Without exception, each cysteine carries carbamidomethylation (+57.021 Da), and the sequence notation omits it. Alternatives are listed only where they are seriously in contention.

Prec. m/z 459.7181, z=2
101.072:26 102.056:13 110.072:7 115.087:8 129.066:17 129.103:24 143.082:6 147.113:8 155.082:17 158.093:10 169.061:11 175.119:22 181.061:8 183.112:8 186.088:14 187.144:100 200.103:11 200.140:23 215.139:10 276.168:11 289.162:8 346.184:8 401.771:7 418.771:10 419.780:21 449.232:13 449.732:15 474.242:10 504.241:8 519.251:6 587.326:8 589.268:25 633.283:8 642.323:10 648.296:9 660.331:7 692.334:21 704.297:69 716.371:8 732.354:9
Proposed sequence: TIDGNEGGR
Match confidence: 0.99
Formula: C35H59N13O16 | Mass error: +1.5 ppm | Matched intensity: 41% | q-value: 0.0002 | From protein: PsbP C-terminal domain-containing protein (D9Q98_003781, A0A9D4YXG9) | Location: 198-206 | Taxon: Chlorella vulgaris | Residues the ladder does not order: T1-I2, G4-E6
Identified fragments: 175.119 (y1), 289.162 (y3), 589.268 (y6), 704.297 (y7), 215.139 (b2), 158.093 (y1-17), 187.144 (a2), 102.056 (immonium E)
Probably co-isolated: QAELQNGR, charge 2, m/z 458.24; its peaks: 200.103 (b2), 346.184 (y3), 474.242 (y4), 587.326 (y5), 716.371 (y6)

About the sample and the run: The specimen is from Chlorella vulgaris. Experimental condition: material: whole cells; treatment: spark discharge; extract: pellet; time: directly processed. The digesting enzyme was trypsin. Fragmentation was carried out by HCD, with Q Exactive as the instrument.